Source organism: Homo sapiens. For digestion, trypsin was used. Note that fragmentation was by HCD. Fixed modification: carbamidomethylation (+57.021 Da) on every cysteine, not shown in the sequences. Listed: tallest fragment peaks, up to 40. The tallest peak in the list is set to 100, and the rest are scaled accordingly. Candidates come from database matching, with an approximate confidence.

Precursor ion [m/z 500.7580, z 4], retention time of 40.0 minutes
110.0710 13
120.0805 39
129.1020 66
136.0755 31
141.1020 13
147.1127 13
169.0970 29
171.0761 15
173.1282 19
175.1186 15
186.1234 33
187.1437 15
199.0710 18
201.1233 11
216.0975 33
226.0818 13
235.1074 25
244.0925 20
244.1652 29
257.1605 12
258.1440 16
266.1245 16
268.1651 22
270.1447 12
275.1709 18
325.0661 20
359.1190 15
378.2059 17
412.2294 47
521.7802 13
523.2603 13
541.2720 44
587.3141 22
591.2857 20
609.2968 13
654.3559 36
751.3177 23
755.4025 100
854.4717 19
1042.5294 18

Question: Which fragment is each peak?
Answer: 147.1127 is y1 +K, 275.1709 is y2 +Q, 412.2294 is y3 +H, 541.2720 is y4 +E, 654.3559 is y5 +L, 755.4025 is y6 +T, 378.2059 is y6++, 854.4717 is y7 +V, 521.7802 is y9++ +ST, 244.0925 is b2 +NE, 359.1190 is b3 +D, 129.1020 is y1-H2O, 257.1605 is y2-H2O, 258.1440 is y2-NH3, 523.2603 is y4-H2O, 226.0818 is b2-H2O, 216.0975 is a2, 141.1020 is PA-CO internal, 169.0970 is PA internal, 173.1282 is TV-CO internal, 186.1234 is GK internal, 201.1233 is TV internal, 266.1245 is HQ internal, 268.1651 is PAV internal, 110.0710 is immonium H, 120.0805 is immonium F

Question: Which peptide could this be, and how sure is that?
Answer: NEDFGKPAVSTVTLEHQK (confidence 0.99)